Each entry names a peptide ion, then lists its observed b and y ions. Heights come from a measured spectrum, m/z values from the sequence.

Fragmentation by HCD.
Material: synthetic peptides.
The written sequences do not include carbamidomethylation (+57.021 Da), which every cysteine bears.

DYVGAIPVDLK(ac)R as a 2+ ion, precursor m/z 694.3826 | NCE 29
• [175.119, 2] (y1)
• [279.098, 19] (b2)
• [378.166, 5] (b3)
• [385.232, 4] (y6^2+)
• [435.187, 6] (b4)
• [441.774, 1] (y7^2+)
• [458.309, 5] (y3)
• [506.225, 22] (b5)
• [573.336, 2] (y4)
• [619.309, 4] (b6)
• [672.404, 1] (y5)
• [769.457, 100] (y6)
• [882.541, 13] (y7)
• [953.578, 5] (y8)
• [1010.599, 25] (y9)
• [1109.668, 3] (y10)

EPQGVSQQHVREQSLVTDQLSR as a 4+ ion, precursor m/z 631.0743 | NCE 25
• [262.151, 9] (y2)
• [309.664, 2] (y5^2+)
• [360.188, 11] (y6^2+)
• [375.235, 9] (y3)
• [409.722, 4] (y7^2+)
• [503.294, 17] (y4)
• [599.318, 6] (y15^3+)
• [618.321, 20] (y5)
• [642.005, 2] (y16^3+)
• [671.015, 100] (y17^3+)
• [704.038, 9] (y18^3+)
• [716.381, 4] (y12^2+)
• [719.368, 44] (y6)
• [723.045, 67] (y19^3+)
• [765.732, 13] (y20^3+)
• [765.915, 4] (y13^2+)
• [818.437, 13] (y7)
• [852.427, 2] (b15^2+)
• [898.474, 2] (y15^2+)

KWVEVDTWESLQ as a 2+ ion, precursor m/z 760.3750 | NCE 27
• [147.076, 100] (y1)
• [260.160, 28] (y2)
• [315.182, 2] (b2)
• [347.193, 12] (y3)
• [414.250, 8] (b3)
• [476.235, 5] (y4)
• [522.761, 3] (b8^2+)
• [543.293, 6] (b4)
• [587.282, 7] (b9^2+)
• [630.798, 7] (b10^2+)
• [642.361, 20] (b5)
• [662.314, 4] (y5)
• [687.340, 1] (b11^2+)
• [757.388, 9] (b6)
• [763.362, 1] (y6)
• [858.436, 12] (b7)
• [1044.515, 13] (b8)
• [1173.557, 15] (b9)
• [1260.589, 18] (b10)
• [1373.674, 14] (b11)

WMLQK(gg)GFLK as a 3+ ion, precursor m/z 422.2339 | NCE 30
• [147.113, 63] (y1)
• [260.197, 30] (y2)
• [318.127, 21] (b2)
• [407.265, 12] (y3)
• [431.211, 15] (b3)
• [464.287, 100] (y4)
• [474.287, 10] (y7^2+)
• [559.270, 18] (b4)
• [706.425, 25] (y5)
• [834.483, 20] (y6)
• [947.567, 9] (y7)

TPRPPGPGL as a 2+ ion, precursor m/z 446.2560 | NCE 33
• [132.102, 12] (y1)
• [189.123, 2] (y2)
• [199.108, 4] (b2)
• [226.634, 3] (b4^2+)
• [286.176, 28] (y3)
• [303.672, 7] (b6^2+)
• [343.198, 4] (y4)
• [352.198, 2] (b7^2+)
• [355.209, 12] (b3)
• [380.709, 6] (b8^2+)
• [395.732, 25] (y8^2+)
• [440.250, 6] (y5)
• [452.262, 2] (b4)
• [537.303, 31] (y6)
• [606.336, 100] (b6)
• [693.404, 28] (y7)
• [760.410, 25] (b8)
• [790.457, 27] (y8)

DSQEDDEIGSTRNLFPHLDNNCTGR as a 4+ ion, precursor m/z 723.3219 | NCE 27
• [175.119, 4] (y1)
• [203.066, 12] (b2)
• [331.125, 4] (b3)
• [460.167, 4] (b4)
• [592.267, 22] (y10^2+)
• [634.639, 3] (y16^3+)
• [653.646, 30] (y17^3+)
• [665.802, 4] (y11^2+)
• [691.341, 21] (y18^3+)
• [721.305, 4] (y6)
• [734.355, 17] (y19^3+)
• [772.698, 25] (y20^3+)
• [811.040, 59] (y21^3+)
• [836.332, 9] (y7)
• [854.054, 71] (y22^3+)
• [854.376, 100] (b15^2+)
• [896.740, 16] (y23^3+)
• [949.416, 10] (y8)
• [979.966, 8] (y17^2+)
• [1183.527, 6] (y10)

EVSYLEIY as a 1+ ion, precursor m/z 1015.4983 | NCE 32
• [182.081, 41] (y1)
• [229.118, 70] (b2)
• [295.165, 55] (y2)
• [316.150, 100] (b3)
• [424.208, 7] (y3)
• [479.214, 68] (b4)
• [592.298, 89] (b5)
• [721.340, 68] (b6)
• [834.424, 7] (b7)

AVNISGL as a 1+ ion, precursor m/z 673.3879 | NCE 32
• [132.102, 1] (y1)
• [171.113, 17] (b2)
• [189.123, 2] (y2)
• [276.155, 7] (y3)
• [285.156, 100] (b3)
• [389.239, 3] (y4)
• [398.240, 12] (b4)
• [485.272, 7] (b5)
• [503.282, 1] (y5)
• [542.293, 2] (b6)

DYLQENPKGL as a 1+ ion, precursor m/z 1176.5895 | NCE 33
• [279.098, 44] (b2)
• [317.218, 23] (y3)
• [392.182, 33] (b3)
• [414.271, 100] (y4)
• [520.240, 16] (b4)
• [528.314, 24] (y5)
• [649.283, 23] (b5)
• [657.357, 11] (y6)
• [763.326, 7] (b6)
• [785.415, 9] (y7)
• [898.499, 8] (y8)
• [1045.495, 12] (b9)
• [1061.563, 4] (y9)

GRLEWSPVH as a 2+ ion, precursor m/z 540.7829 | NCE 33
• [156.077, 100] (y1)
• [214.130, 2] (b2)
• [255.145, 3] (y2)
• [352.198, 7] (y3)
• [365.188, 2] (b6^2+)
• [413.714, 2] (b7^2+)
• [439.230, 3] (y4)
• [456.257, 7] (b4)
• [625.309, 2] (y5)
• [642.336, 5] (b5)
• [729.368, 28] (b6)
• [826.421, 3] (b7)
• [925.489, 33] (b8)

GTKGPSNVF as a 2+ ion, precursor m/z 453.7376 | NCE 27
• [159.076, 7] (b2)
• [166.086, 100] (y1)
• [265.155, 19] (y2)
• [287.171, 1] (b3)
• [321.664, 9] (b7^2+)
• [344.193, 4] (b4)
• [371.198, 8] (b8^2+)
• [379.198, 2] (y3)
• [528.278, 7] (b6)
• [563.282, 3] (y5)
• [620.304, 3] (y6)
• [642.321, 99] (b7)
• [741.389, 44] (b8)
• [748.399, 14] (y7)

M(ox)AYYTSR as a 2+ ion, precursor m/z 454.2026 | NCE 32
• [175.119, 16] (y1)
• [219.080, 35] (b2)
• [262.151, 12] (y2)
• [363.199, 45] (y3)
• [382.143, 17] (b3)
• [526.262, 89] (y4)
• [689.325, 100] (y5)
• [760.362, 33] (y6)